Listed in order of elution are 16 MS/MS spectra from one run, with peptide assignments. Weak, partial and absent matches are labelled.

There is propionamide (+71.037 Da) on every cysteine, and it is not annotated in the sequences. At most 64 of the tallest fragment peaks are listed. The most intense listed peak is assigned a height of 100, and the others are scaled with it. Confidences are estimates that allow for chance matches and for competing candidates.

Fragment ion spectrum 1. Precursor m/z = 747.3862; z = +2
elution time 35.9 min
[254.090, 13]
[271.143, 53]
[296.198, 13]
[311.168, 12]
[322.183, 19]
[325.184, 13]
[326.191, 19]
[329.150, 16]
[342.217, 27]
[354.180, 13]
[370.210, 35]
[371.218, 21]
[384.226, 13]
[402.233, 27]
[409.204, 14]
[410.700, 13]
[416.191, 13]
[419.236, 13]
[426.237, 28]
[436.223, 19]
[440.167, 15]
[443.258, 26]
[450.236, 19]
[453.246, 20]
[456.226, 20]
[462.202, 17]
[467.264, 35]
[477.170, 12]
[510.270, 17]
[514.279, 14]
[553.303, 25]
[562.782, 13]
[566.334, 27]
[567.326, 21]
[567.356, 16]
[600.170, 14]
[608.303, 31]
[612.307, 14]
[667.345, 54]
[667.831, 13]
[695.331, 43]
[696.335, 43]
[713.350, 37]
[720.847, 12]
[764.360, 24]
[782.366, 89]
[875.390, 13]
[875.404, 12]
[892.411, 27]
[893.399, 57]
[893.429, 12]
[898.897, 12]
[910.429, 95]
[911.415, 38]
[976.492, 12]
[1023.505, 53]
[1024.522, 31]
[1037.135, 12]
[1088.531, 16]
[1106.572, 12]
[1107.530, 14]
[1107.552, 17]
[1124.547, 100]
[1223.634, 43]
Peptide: AAQVTIQSSGTFS[Dehydrated]SK (confidence 0.40); alternatively AAQVTIQSSGTFSS[Dehydrated]K (confidence 0.40); alternatively AAQVTIQSSGT[Dehydrated]FSSK (confidence 0.05)
Same sequence; the site is what is uncertain.
Fragment ions for the leading candidate:
  271.143 b3
  370.210 b4
  450.236 y4
  453.246 b5-18
  562.782 y11(2+)
  566.334 b6-18
  608.303 y6
  612.307 y12(2+)
  667.345 y13-18(2+)
  667.831 y13-17(2+)
  695.331 y7
  764.360 y8-18
  782.366 y8
  892.411 y9-18
  893.399 y9-17
  910.429 y9
  1023.505 y10
  1107.530 y11-17
  1124.547 y11
  1223.634 y12

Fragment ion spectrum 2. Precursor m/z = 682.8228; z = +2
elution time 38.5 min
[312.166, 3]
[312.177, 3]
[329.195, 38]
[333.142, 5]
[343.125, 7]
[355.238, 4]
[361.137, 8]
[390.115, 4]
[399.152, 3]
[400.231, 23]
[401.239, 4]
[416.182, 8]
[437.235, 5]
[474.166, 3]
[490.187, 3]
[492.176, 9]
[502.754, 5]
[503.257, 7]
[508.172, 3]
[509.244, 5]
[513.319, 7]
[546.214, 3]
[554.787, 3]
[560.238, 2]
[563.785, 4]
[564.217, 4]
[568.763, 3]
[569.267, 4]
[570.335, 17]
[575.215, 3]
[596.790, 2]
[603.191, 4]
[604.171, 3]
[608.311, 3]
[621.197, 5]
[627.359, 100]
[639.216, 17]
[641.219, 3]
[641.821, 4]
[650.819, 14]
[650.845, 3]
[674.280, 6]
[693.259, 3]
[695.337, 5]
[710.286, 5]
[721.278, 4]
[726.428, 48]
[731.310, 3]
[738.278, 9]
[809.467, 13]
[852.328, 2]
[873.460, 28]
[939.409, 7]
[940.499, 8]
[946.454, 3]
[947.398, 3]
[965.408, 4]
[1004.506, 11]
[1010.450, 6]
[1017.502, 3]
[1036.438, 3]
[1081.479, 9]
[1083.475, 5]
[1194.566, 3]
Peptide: SSGEMM[Oxidation]VGGLAPGR (confidence 0.99)
Modifications: oxidation on M6; Calculated monoisotopic mass: 1363.6224 Da; Stretches of unproven order: S1-E4, P12-R14
Fragment ions:
  312.166 y3-17
  329.195 y3
  333.142 a4
  343.125 b4-18
  361.137 b4
  400.231 y4
  437.235 y9(2+)
  474.166 b5-18
  492.176 b5
  502.754 y10(2+)
  513.319 y5
  570.335 y6
  575.215 b6-64
  621.197 b6-18
  627.359 y7
  639.216 b6
  650.819 parent-64(2+)
  674.280 b7-64
  710.286 a7
  726.428 y8
  738.278 b7
  809.467 y9-64
  852.328 b9
  873.460 y9
  940.499 y10-64
  947.398 b10-18
  965.408 b10
  1004.506 y10
  1036.438 b11

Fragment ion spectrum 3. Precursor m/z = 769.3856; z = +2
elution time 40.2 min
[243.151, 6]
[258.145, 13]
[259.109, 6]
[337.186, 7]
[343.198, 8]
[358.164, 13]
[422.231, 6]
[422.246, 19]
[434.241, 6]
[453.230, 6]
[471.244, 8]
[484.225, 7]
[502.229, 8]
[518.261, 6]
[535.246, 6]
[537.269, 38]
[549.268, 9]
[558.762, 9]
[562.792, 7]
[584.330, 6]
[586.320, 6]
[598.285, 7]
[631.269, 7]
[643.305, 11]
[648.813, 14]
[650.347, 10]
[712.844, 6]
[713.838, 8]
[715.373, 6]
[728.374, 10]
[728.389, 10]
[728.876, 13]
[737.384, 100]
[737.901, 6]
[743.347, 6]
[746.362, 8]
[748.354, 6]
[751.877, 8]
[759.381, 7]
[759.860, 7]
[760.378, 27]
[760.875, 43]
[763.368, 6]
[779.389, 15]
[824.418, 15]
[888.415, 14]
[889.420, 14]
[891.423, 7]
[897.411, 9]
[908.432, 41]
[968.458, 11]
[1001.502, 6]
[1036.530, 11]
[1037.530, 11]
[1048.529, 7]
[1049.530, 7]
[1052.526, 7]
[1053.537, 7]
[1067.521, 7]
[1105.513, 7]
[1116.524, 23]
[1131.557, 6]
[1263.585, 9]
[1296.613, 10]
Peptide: not identified

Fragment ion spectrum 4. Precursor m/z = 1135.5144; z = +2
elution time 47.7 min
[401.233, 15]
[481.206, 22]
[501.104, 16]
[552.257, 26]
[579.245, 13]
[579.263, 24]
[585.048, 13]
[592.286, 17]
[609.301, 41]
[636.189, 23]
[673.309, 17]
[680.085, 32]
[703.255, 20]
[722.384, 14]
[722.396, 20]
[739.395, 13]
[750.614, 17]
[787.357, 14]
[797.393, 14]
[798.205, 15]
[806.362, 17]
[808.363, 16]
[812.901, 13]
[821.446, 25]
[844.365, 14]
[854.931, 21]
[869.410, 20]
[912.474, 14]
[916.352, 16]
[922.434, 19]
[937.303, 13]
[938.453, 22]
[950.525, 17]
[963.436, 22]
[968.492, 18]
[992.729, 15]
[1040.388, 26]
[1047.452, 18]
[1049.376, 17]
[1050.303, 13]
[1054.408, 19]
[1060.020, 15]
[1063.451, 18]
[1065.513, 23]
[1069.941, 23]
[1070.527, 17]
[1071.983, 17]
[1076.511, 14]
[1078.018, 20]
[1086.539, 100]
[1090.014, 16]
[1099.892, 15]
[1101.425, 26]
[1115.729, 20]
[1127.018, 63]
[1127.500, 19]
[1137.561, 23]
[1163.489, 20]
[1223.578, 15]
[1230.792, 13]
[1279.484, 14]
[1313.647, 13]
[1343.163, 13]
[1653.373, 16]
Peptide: no confident match

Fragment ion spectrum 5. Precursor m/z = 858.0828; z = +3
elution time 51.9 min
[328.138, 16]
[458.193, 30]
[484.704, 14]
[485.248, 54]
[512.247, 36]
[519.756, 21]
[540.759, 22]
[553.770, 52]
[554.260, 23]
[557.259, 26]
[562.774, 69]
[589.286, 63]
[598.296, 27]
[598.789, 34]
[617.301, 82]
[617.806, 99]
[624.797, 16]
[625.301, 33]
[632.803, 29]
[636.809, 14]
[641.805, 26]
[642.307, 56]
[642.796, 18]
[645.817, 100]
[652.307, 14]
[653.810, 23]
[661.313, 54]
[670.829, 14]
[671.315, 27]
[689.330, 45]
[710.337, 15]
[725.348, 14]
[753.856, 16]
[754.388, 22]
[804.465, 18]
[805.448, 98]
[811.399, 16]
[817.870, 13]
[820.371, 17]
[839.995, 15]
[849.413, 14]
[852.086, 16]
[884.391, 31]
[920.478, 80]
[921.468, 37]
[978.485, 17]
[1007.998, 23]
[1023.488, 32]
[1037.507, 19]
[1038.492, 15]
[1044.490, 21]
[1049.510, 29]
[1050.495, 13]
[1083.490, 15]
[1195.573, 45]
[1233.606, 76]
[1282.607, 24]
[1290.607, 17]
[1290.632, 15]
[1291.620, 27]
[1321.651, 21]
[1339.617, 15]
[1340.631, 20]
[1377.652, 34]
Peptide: AGEARPGPTAESASGPSEDPSVN[Deamidated]FLK (confidence 0.85)
Modifications: deamidation on N23; Calculated monoisotopic mass: 2571.2089 Da; Stretches of unproven order: A1-R5, P6-E11, P16-S17, P20-N23, F24-K26
Fragment ions:
  485.248 b5
  553.770 b12-18(2+)
  554.260 b12-17(2+)
  557.259 int. PTAESA
  562.774 b12(2+)
  589.286 b13-18(2+)
  598.296 b13(2+)
  617.301 y11(2+)
  617.806 y11(2+) iso1
  632.803 b14-18(2+)
  636.809 y12-18(2+)
  641.805 b14(2+)
  645.817 y12(2+)
  661.313 b15-18(2+)
  689.330 y13(2+)
  710.337 b16-17(2+)
  753.856 b17-17(2+)
  805.448 y7
  817.870 b18-18(2+)
  852.086 parent-18(3+)
  884.391 b19(2+)
  920.478 y8
  1037.507 b11
  1044.490 y21(2+)
  1049.510 y9
  1083.490 b23(2+)
  1195.573 b13
  1233.606 y11
  1282.607 b14
  1290.632 y12
  1339.617 b15
  1340.631 b15 iso1
  1377.652 y13

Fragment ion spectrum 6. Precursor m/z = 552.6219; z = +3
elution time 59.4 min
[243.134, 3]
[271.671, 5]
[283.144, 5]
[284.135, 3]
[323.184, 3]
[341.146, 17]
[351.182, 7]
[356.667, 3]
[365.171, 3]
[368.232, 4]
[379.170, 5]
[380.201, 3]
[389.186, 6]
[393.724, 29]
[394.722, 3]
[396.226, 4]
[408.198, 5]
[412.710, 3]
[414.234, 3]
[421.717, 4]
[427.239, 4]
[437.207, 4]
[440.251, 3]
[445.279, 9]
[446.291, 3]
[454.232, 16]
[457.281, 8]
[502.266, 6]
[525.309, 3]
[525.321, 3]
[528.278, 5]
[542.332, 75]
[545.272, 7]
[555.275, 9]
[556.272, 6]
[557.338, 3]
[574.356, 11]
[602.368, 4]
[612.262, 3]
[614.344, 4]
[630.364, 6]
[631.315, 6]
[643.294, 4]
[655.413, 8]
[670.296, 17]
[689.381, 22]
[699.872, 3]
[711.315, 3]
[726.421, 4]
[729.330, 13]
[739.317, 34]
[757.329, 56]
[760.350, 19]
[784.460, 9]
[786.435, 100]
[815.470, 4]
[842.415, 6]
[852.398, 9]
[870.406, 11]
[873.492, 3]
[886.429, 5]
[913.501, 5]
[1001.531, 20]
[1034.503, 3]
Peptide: GGHVGFDSLPDQLVSK (confidence 0.99)
Modifications: none; Calculated monoisotopic mass: 1654.8315 Da; Stretches of unproven order: G1-V4, L13-K16
Fragment ions:
  323.184 a4
  341.146 int. PDQ
  351.182 b4
  379.170 b8(2+)
  393.724 y7(2+)
  408.198 b5
  446.291 y4
  454.232 int. LPDQ
  555.275 b6
  557.338 y5-17
  574.356 y5
  670.296 b7
  689.381 y6
  729.330 a8
  739.317 b8-18
  757.329 b8
  786.435 y7
  842.415 a9
  852.398 b9-18
  870.406 b9

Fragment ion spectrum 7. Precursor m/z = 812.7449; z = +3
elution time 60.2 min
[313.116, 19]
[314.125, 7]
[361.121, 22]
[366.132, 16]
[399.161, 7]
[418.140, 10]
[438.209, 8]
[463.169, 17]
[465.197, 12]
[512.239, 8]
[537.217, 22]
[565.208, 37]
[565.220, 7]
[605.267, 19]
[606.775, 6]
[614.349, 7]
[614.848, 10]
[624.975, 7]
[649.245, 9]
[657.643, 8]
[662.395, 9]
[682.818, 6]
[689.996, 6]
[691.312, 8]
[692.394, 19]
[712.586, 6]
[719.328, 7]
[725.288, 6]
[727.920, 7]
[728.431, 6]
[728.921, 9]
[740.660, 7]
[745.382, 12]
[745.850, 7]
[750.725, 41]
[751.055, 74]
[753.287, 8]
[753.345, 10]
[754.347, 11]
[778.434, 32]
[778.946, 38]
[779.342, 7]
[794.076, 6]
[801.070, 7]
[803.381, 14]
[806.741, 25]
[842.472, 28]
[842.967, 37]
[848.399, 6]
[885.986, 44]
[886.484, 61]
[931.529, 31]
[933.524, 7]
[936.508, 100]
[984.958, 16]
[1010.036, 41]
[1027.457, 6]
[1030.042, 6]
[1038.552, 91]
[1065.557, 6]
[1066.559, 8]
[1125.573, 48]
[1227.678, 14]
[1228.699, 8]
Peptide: GECGFTSQTARPQAPATVGLAFR (confidence 0.99)
Modifications: only the fixed ones; Calculated monoisotopic mass: 2435.2016 Da; Stretches of unproven order: G1-E2, P12-A14, P15-T17, V18-R23
Fragment ions:
  361.121 b3
  418.140 b4
  565.208 b5
  605.267 b11(2+)
  614.349 y12(2+)
  614.848 y12(2+) iso1
  662.395 y6
  692.394 y13(2+)
  725.288 a7
  727.920 y14(2+)
  753.287 b7
  753.345 b14(2+)
  778.434 y15(2+)
  806.741 parent-18(3+)
  842.472 y16(2+)
  842.967 y16(2+) iso1
  885.986 y17(2+)
  886.484 y17(2+) iso1
  931.529 y9
  936.508 y18(2+)
  1010.036 y19(2+)
  1030.042 y20-17(2+)
  1038.552 y20(2+)
  1125.573 y21(2+)
  1227.678 y12

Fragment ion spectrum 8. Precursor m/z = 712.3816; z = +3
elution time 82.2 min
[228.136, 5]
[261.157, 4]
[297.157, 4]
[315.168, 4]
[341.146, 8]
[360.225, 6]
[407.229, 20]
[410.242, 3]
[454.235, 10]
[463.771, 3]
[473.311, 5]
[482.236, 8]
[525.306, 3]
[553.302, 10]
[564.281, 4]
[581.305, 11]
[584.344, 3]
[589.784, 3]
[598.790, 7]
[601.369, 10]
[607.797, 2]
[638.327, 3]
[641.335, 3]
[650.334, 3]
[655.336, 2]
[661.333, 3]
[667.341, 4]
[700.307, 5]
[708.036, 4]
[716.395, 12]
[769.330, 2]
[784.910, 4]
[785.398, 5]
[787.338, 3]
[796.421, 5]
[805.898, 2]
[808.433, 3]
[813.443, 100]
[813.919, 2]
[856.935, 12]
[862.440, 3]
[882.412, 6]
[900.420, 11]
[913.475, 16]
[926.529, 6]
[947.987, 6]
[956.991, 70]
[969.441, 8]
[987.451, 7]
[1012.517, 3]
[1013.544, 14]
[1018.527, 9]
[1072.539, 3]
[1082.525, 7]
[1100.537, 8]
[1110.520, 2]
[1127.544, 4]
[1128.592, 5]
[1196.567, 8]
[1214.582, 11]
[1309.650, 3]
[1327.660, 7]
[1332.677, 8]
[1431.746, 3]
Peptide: YSSPHQSLLSIRGSLFSPR with an M+3 precursor (confidence 0.75)
Fragment ions:
  700.307 b6
  769.330 b7-18
  787.338 b7
  882.412 b8-18
  900.420 b8
  1072.539 a10
  1082.525 b10-18
  1100.537 b10

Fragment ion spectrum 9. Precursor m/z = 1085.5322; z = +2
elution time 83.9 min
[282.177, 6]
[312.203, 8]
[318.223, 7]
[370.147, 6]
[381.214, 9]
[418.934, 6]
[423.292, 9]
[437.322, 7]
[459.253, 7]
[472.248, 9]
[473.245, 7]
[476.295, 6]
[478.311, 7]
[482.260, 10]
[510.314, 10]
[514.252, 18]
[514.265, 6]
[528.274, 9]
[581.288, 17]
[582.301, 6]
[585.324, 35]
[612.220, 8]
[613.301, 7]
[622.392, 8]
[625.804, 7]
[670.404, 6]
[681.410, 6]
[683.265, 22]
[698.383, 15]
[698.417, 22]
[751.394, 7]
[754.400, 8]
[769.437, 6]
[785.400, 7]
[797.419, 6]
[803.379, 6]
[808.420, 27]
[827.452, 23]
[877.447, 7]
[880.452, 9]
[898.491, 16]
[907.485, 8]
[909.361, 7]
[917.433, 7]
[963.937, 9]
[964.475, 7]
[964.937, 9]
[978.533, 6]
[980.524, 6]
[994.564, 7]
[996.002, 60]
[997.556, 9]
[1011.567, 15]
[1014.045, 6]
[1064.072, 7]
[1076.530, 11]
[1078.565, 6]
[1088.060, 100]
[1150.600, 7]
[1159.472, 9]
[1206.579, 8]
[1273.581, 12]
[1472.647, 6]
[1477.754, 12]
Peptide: ITEQLIEAINN[Deamidated]GDFEAYTK (confidence 0.25)
Fragment ions:
  472.248 b4
  482.260 y4
  585.324 b5
  698.417 b6
  827.452 b7
  898.491 b8
  994.564 b9-17
  1011.567 b9
  1076.530 parent-18(2+)
  1159.472 y10
  1472.647 y13

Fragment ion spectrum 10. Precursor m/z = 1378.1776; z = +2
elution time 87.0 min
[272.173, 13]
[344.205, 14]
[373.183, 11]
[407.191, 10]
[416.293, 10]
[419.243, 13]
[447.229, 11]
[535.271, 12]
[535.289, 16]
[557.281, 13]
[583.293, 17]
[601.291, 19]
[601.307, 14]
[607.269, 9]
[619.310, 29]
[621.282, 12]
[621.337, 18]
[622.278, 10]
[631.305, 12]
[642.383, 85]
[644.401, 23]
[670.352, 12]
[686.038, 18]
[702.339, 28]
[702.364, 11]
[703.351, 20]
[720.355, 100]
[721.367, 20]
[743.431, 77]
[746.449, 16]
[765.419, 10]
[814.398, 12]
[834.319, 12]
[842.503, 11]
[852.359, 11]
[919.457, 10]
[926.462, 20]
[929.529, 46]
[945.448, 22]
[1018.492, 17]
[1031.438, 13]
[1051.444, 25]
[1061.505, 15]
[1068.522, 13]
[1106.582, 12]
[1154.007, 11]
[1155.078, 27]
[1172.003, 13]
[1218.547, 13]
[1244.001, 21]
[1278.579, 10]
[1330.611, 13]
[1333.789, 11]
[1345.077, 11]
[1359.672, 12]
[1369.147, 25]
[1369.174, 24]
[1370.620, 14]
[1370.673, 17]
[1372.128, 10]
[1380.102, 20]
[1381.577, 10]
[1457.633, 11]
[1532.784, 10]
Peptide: EFAVTATPDQ[Deamidated]YSLCEVSVTPEGVIK (confidence 0.40); alternatively EFAVTATPDQYSLCEVSVTPEGVIK with an M+1 precursor (confidence 0.10)
The extra dalton could be deamidation or an isotope peak.
Fragment ions for the leading candidate:
  416.293 y4
  447.229 b4
  601.291 b6-18
  619.310 b6
  642.383 y6
  702.339 b7-18
  720.355 b7
  743.431 y7
  842.503 y8
  929.529 y9
  1018.492 y18(2+)
  1155.078 y21(2+)
  1369.174 parent-18(2+)

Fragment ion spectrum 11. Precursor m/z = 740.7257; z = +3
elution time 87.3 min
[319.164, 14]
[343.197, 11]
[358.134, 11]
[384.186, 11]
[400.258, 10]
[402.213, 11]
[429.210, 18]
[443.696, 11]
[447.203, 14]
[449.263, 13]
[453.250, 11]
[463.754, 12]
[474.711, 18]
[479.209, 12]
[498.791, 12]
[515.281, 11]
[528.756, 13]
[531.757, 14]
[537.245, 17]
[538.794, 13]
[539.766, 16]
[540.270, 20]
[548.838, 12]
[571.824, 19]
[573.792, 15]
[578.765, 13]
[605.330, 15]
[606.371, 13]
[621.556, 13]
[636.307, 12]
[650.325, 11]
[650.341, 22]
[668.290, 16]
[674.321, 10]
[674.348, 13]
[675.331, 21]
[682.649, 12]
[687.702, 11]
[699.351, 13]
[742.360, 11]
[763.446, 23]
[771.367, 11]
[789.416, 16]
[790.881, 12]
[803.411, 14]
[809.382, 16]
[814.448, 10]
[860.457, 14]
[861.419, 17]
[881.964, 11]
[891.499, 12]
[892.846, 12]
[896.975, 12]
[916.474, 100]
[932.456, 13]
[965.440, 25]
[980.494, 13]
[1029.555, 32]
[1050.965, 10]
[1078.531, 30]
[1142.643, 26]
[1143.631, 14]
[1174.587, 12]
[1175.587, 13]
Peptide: GHLDNISNNLLIGAINIEN[Deamidated]GK (confidence 0.70); alternatively GHLDNISNNLLIGAIN[Deamidated]IENGK (confidence 0.10)
Same sequence; the site is what is uncertain.
Fragment ions for the leading candidate:
  319.164 y3
  429.210 int. NISN
  474.711 b9-17(2+)
  515.281 y10(2+)
  537.245 b5
  539.766 b10(2+)
  540.270 b10(2+) iso1
  571.824 y11(2+)
  650.325 b6
  675.331 y6
  916.474 y9
  965.440 b9
  1029.555 y10
  1078.531 b10
  1142.643 y11
  1174.587 b11-17
  1175.587 b11-17 iso1

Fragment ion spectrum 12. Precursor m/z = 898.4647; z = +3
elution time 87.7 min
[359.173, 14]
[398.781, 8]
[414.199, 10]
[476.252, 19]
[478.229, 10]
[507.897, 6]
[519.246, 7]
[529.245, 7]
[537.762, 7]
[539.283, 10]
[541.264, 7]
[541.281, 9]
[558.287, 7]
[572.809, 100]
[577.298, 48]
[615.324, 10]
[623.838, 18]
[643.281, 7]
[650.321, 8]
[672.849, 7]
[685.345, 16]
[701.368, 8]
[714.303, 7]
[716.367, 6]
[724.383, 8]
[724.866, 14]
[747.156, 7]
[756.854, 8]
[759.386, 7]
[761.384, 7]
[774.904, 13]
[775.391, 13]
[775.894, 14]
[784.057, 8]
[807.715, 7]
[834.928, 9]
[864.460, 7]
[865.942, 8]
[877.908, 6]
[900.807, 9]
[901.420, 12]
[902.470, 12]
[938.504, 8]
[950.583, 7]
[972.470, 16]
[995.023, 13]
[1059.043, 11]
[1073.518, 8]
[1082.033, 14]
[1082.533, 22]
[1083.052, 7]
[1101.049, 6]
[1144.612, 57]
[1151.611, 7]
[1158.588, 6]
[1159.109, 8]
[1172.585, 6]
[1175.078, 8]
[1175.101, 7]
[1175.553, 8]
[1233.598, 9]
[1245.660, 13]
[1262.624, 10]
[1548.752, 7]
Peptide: FTQVTPTSLSAQ[Deamidated]WTPPNVQLTGYR (confidence 0.60); alternatively FTQVTPTSLSAQWTPPNVQLTGYR with an M+1 precursor (confidence 0.25)
The extra dalton could be deamidation or an isotope peak.
Fragment ions for the leading candidate:
  359.173 b3-18
  476.252 b4
  572.809 y10(2+)
  577.298 b5
  716.367 y12(2+)
  775.391 b7
  1059.043 y19(2+)
  1101.049 y20-17(2+)
  1144.612 y10
  1159.109 y21(2+)
  1245.660 y11
  1262.624 b12

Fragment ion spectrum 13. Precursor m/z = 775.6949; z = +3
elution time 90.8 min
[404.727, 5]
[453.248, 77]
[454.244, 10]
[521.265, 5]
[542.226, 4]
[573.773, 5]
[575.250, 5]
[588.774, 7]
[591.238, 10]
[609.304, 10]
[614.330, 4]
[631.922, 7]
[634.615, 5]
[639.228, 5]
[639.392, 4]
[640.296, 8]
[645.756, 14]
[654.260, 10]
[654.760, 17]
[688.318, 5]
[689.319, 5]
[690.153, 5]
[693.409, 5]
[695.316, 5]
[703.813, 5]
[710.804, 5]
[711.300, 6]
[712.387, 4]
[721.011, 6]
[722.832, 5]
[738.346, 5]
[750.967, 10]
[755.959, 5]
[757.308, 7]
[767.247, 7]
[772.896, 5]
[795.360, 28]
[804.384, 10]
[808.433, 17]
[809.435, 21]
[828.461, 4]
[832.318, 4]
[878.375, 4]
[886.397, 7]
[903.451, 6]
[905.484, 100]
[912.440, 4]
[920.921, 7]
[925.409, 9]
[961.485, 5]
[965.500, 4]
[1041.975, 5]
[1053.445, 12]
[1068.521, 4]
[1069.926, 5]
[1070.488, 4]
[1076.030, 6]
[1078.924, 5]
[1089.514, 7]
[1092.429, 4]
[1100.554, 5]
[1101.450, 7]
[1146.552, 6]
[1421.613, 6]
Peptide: EIWGVEPSDLQIPPPNIPRD, carrying an iron(III) ion in place of three protons (+52.911 Da) at an undetermined site (confidence 0.40)
Fragment ions:
  404.727 y7(2+)
  453.248 y8(2+)
  614.330 y5
  767.247 b6
  808.433 y7
  905.484 y8
  1041.975 y18(2+)
  1089.514 y19-18(2+)

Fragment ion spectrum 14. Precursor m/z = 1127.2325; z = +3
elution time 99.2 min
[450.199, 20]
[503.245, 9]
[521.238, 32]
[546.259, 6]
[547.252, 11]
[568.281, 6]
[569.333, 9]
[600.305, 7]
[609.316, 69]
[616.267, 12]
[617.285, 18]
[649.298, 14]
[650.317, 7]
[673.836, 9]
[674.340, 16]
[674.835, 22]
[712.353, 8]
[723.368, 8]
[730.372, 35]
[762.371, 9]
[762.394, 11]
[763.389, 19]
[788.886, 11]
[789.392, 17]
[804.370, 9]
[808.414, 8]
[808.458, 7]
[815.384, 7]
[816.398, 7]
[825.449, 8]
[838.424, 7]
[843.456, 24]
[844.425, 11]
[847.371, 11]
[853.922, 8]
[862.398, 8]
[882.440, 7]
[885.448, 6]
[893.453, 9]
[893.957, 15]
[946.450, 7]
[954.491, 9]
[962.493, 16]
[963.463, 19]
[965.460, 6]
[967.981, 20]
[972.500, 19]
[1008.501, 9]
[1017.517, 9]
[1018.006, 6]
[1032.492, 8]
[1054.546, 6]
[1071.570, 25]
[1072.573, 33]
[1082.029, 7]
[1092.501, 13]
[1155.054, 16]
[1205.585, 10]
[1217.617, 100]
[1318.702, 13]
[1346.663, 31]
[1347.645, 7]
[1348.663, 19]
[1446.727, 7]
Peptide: TATAASNLIEVFVDGQSVMVEPGTTVLQACEK (confidence 0.99)
Modifications: only the fixed ones; Calculated monoisotopic mass: 3378.6687 Da; Stretches of unproven order: T1-S6, F12-S17, P22-T24, T25-V26, C30-K32
Fragment ions:
  450.199 y3
  503.245 b6
  521.238 y4
  600.305 y11-18(2+)
  609.316 y11(2+)
  617.285 b7
  649.298 y5
  673.836 y12(2+)
  712.353 b8-18
  723.368 y13(2+)
  730.372 b8
  762.371 y6
  788.886 y14(2+)
  789.392 y14(2+) iso1
  825.449 b9-18
  838.424 y15(2+)
  843.456 b9
  844.425 y7-17
  954.491 b10-18
  962.493 y8
  965.460 y18-18(2+)
  972.500 b10
  1054.546 b11-17
  1071.570 b11
  1072.573 b11 iso1
  1155.054 y21(2+)
  1217.617 y11
  1346.663 y12

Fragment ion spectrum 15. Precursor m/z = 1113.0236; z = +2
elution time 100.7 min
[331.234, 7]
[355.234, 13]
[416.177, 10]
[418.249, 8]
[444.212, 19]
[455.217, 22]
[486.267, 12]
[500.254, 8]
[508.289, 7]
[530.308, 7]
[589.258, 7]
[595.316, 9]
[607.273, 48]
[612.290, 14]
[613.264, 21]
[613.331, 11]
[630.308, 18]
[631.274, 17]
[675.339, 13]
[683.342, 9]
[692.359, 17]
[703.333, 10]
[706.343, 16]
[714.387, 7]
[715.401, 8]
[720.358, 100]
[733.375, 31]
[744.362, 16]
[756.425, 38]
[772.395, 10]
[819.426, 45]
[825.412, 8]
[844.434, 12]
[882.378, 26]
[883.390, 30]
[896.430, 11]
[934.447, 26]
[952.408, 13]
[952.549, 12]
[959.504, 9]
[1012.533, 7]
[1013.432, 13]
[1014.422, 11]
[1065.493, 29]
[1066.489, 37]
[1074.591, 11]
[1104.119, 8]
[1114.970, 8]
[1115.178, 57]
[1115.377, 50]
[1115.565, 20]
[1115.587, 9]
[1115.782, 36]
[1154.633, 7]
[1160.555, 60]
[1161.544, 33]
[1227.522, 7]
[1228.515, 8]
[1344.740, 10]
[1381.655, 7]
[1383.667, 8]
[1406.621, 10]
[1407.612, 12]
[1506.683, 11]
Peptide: YSDQLIVDMPTDNPELDLF (confidence 0.90)
Modifications: none; Calculated monoisotopic mass: 2224.0246 Da; Stretches of unproven order: Y1-L5, P10-N13, P14-F19
Fragment ions:
  355.234 int. QLI
  444.212 int. SDQL
  455.217 int. PELD
  589.258 b5-18
  607.273 b5
  692.359 a6
  703.333 b6-17
  720.358 b6
  733.375 y6
  819.426 b7
  934.447 b8
  1065.493 b9
  1066.489 b9 iso1
  1160.555 y10
  1406.621 y12
  1407.612 y12 iso1

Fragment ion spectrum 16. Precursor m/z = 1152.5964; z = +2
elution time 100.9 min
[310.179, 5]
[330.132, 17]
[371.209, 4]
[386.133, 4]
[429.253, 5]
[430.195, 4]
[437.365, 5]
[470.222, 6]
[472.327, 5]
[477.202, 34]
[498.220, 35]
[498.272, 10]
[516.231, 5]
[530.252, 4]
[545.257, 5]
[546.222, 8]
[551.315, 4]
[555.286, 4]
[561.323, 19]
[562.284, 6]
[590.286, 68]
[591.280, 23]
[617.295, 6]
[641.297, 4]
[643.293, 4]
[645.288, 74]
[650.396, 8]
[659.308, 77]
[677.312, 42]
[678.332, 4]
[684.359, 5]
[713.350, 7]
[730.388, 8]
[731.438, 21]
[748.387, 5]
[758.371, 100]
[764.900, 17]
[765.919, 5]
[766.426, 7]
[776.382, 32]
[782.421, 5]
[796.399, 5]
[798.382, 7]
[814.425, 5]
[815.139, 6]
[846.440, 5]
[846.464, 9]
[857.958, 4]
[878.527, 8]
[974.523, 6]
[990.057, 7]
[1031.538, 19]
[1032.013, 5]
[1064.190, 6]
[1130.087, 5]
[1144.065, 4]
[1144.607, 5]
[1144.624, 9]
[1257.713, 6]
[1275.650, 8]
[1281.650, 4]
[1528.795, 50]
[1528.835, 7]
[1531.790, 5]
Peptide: DDVFLSVPCILGQN[Deamidated]GISDLVK (confidence 0.99)
Modifications: deamidation on N14; Calculated monoisotopic mass: 2303.1719 Da; Stretches of unproven order: D1-V3, P8-C9, G15-I16, S17-K21
Fragment ions:
  330.132 b3
  477.202 b4
  498.272 int. PCIL
  561.323 y5
  590.286 b5
  659.308 b6-18
  677.312 b6
  731.438 y7
  748.387 a7
  758.371 b7-18
  764.900 y14(2+)
  776.382 b7
  814.425 y15(2+)
  846.464 y8
  857.958 y16(2+)
  974.523 y9
  1031.538 y10
  1144.065 parent-17(2+)
  1144.624 y11
  1257.713 y12
  1528.795 y14

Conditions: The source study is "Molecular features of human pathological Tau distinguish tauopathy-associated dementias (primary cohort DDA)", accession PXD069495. This sample is of Homo sapiens origin. Experimental condition: material: cerebral cortex; clinical group: Alzheimer disease; extract: sarkosyl-insoluble fraction. Enzyme: trypsin. These spectra were measured on timsTOF Pro.